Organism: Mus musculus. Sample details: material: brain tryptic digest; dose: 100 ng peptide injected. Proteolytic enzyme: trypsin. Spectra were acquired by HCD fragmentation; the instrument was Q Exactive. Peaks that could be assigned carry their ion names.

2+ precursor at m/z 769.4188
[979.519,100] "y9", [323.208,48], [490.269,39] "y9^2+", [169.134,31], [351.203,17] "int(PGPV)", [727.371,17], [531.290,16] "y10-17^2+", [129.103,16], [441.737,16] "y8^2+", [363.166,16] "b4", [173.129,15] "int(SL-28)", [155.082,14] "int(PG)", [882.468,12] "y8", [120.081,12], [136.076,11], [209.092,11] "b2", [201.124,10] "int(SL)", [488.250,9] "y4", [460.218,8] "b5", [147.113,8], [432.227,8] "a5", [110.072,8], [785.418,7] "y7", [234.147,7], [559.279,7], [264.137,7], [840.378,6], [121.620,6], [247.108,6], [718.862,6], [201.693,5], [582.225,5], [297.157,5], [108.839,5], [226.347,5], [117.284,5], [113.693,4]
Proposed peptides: {"[-17.0265]-QPPGPVPPPSLPSER": 0.90}
Formula: C70H108N18O21; Theoretical neutral mass: 1536.7936 Da; Mass error: +19.1 ppm; Share of listed intensity explained: 57%; Backbone bonds with an ion: 7 of 14; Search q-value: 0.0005; Protein: ARF GTPase-activating protein GIT1 (Git1, Q68FF6); Residues: 482-496; Protein's organism: Mus musculus; Observed mass: 1536.823 Da; Order not shown by the fragments: Q1-P2, P3-G4, P9-L11, P12-R15